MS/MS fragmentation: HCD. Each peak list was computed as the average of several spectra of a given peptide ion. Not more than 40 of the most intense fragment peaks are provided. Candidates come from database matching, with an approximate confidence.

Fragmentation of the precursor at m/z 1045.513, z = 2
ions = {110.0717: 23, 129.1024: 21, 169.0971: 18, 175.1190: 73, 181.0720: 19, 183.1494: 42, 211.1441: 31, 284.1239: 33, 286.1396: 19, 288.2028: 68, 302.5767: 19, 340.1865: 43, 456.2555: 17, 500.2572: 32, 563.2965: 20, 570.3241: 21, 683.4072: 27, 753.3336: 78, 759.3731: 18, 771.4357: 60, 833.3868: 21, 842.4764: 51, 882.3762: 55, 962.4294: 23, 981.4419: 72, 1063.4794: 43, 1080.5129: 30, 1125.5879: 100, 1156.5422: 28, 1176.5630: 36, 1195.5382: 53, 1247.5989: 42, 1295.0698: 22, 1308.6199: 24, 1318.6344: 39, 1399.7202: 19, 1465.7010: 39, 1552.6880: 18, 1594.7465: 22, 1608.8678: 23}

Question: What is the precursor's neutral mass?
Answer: 2089.011 Da, which is the difference m/z − 1.00728 multiplied by 2.

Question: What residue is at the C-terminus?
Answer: Arginine, written R.

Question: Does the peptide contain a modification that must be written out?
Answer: No reportable modification.

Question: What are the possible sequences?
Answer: IGDPIEFAALTEAFDTSHR
Probability correct: 99%
Other possibilities: none close

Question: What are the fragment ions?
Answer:
175.1190  y1
500.2572  y4
833.3868  y7
962.4294  y8
1063.4794  y9
1176.5630  y10
1247.5989  y11
1318.6344  y12
1465.7010  y13
1594.7465  y14
286.1396  b3
340.1865  PIE internal
110.0717  immonium H